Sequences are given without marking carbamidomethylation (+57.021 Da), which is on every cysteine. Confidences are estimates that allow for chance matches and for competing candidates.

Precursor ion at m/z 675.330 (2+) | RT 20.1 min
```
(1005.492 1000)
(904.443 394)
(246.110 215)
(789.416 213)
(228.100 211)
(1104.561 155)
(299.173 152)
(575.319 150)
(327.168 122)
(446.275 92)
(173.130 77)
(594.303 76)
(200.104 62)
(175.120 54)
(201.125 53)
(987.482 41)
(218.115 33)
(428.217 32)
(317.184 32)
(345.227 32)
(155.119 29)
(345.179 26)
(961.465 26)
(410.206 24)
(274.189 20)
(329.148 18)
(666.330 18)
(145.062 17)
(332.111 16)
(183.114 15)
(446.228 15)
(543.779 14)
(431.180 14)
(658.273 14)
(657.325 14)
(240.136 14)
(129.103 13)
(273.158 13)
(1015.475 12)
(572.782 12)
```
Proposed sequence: SGTVTDDVETAVR
Match confidence: 0.99
Chemical formula: C54H92N16O24
Intensity explained: 89%
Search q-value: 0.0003
Organism: Kuenenia stuttgartiensis
Observed mass: 1348.645 Da
Order not fixed by the main ion series: S1-G2, D7-V8
Marked peaks: 145.062 b2, 173.130 internal TV-CO, 175.120 y1, 183.114 internal TV-H2O, 201.125 internal TV, 218.115 a3, 228.100 b3-H2O, 246.110 b3, 274.189 y2, 317.184 a4, 327.168 b4-H2O, 332.111 internal TDD, 345.179 b4, 345.227 y3, 428.217 b5-H2O, 431.180 internal VTDD, 446.228 b5, 446.275 y4, 543.779 y10-H2O^2+, 575.319 y5, 594.303 y11-H2O^2+, 658.273 b7-H2O, 666.330 precursor-H2O^2+, 789.416 y7, 904.443 y8, 987.482 y9-H2O, 1005.492 y9, 1104.561 y10

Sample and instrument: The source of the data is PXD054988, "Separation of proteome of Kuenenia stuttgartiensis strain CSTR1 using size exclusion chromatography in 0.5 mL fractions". The sample was taken from Candidatus Kuenenia stuttgartensis. Conditions of this sample: run type: fraction series; strain: CSTR1; material: cell extract; extract: size exclusion fraction F3 (0.5 mL); fraction: F3. Peptides were produced with trypsin as the protease. Fragment spectra were generated by HCD and measured on Orbitrap Fusion.